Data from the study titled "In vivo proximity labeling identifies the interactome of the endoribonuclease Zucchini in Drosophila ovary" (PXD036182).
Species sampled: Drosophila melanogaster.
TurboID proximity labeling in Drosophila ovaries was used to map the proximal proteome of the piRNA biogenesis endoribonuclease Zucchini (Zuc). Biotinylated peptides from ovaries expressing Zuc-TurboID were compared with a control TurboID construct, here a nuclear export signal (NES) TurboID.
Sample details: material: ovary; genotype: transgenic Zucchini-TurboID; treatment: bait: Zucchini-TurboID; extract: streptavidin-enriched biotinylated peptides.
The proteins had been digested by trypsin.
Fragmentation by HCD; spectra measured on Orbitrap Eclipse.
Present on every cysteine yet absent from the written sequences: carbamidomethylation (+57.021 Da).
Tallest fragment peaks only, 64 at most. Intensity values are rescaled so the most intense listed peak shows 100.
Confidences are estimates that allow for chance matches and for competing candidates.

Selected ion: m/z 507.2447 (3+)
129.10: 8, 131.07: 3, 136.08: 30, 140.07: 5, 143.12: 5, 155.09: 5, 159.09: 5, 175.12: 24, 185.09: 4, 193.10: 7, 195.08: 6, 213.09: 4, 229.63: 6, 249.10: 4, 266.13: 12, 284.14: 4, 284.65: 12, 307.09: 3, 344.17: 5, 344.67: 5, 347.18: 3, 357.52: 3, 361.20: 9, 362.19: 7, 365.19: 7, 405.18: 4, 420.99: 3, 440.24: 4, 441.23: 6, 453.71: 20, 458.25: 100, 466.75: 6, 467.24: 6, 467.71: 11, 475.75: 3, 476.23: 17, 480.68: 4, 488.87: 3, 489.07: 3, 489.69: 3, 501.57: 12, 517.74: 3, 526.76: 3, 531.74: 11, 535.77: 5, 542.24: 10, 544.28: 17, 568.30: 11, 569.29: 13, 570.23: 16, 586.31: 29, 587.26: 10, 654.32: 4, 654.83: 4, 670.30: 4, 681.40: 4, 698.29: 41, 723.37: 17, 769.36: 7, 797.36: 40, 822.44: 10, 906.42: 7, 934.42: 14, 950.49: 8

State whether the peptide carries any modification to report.
Yes, modified as follows: cyclisation to pyroglutamate on the N-terminus.

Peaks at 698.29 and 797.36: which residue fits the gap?
The step is 99.07; valine (V) has residue mass 99.07 and matches it.

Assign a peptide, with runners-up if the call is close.
- [Gln->pyro-Glu]-QTGYHQVHQPWR, confident

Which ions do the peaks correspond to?
136.08: immonium Y
159.09: immonium W
175.12: y(1)
185.09: a(2)
195.08: b(2)-H2O
213.09: b(2)
229.63: y(3)^2+
266.13: int(HQ)
284.14: int(PW)
344.17: y(2)-NH3
361.20: y(2)
362.19: y(5)^2+
365.19: int(HQV)
440.24: y(3)-H2O
441.23: y(3)-NH3
458.25: y(3)
467.24: y(7)-NH3^2+
467.71: b(8)^2+
475.75: y(7)^2+
501.57: p-NH3^3+
531.74: b(9)^2+
535.77: y(8)-NH3^2+
542.24: a(5)
544.28: y(8)^2+
568.30: y(4)-H2O
569.29: y(4)-NH3
570.23: b(5)
586.31: y(4)
654.32: y(10)^2+
654.83: y(10)^2+ iso1
670.30: a(6)
698.29: b(6)
723.37: y(5)
769.36: a(7)
797.36: b(7)
822.44: y(6)
906.42: a(8)
934.42: b(8)
950.49: y(7)

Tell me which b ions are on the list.
b2, b5, b6, b7, b8 and b9.

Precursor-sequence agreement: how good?
The m/z should be 507.2445 in theory, so the error is +0.4 ppm.